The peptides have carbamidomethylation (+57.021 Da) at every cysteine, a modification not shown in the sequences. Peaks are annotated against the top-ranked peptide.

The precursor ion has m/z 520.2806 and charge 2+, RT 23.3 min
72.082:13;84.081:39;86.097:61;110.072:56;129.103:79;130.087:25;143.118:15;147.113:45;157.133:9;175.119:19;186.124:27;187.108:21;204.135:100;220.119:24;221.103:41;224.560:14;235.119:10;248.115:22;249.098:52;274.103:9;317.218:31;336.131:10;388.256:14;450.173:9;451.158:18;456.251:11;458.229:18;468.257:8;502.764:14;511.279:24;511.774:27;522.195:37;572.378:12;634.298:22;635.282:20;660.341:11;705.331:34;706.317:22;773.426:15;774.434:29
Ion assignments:
147.113,y1
204.135,y2
317.218,y3
388.256,y4
572.378,y6
774.434,y8
456.251,y9(2+)
129.103,y1-18
130.087,y1-17
186.124,y2-18
187.108,y2-17
248.115,b2-18
249.098,b2-17
336.131,b3-17
450.173,b4-18
451.158,b4-17
522.195,b5-17
634.298,b6-18
635.282,b6-17
705.331,b7-18
706.317,b7-17
511.279,prec-18(2+)
274.103,SDA internal
84.081,imm. K-17
86.097,imm. L/I
110.072,imm. H
Putative IDs:
1. QHSDALAIGK	almost certain, 99%
Chemical formula: C44H74N14O15 | Calculated monoisotopic mass: 1038.5458 Da | Error: +0.8 ppm | Share of listed intensity explained: 78% | Cleavages seen: 7 of 9 | From protein: 3-hydroxyacyl-CoA dehydrogenase NAD-binding domain-containing protein (OGH68_29135, A0ABY6IHF2) | Neutral mass: 1038.547 Da | Order not fixed by the main ion series: S3-D4, A5-L6

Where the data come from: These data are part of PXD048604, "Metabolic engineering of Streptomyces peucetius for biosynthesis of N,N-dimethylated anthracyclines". The biological material was derived from Streptomyces peucetius subsp. caesius. Enzyme: trypsin. Spectra from Q Exactive HF, fragmentation method HCD.